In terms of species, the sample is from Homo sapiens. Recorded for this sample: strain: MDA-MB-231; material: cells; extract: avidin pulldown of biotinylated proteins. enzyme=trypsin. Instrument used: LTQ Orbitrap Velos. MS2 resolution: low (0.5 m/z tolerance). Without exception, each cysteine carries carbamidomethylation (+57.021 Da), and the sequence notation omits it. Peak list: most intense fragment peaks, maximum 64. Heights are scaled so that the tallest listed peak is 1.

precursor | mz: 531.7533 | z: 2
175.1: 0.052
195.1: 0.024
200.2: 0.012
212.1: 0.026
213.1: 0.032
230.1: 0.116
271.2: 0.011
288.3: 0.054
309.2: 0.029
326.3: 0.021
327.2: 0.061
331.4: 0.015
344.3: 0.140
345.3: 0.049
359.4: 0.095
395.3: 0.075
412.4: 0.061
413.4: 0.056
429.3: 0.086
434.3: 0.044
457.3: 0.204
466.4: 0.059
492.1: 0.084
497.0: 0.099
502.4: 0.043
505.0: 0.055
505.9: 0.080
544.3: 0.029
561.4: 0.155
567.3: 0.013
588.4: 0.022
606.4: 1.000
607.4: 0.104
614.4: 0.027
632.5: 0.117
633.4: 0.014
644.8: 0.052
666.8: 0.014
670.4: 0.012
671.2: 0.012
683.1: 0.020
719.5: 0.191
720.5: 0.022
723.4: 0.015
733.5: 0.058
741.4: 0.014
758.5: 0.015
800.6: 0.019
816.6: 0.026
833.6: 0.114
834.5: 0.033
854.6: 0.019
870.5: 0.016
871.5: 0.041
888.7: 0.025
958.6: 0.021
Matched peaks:
  175.1 y1 +R
  288.3 y2 +L
  359.4 y3 +A
  606.4 y5 +SC
  719.5 y6 +L
  833.6 y7 +N
  230.1 b2 +DN
  344.3 b3 +N
  457.3 b4 +L
  544.3 b5 +S
  502.4 y4-NH3
  588.4 y5-H2O
  816.6 y7-NH3
  212.1 b2-H2O
  213.1 b2-NH3
  326.3 b3-H2O
  327.2 b3-NH3
  870.5 b8-H2O
  871.5 b8-NH3
  429.3 a4
  607.4 y5 13C
  720.5 y6 13C
  834.5 y7 13C
What it could be:
1. DNNLSCALR [secure]
Formula: C41H71N15O16S; Monoisotopic mass: 1061.4924 Da; Precursor mass error: -0.3 ppm; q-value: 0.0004; Source protein: SH3 and PX domain-containing protein 2A (SH3PXD2A, Q5TCZ1); Protein positions: 990-998; Species: Homo sapiens; Neutral mass: 1061.492 Da; Residues the ladder does not order: D1-N2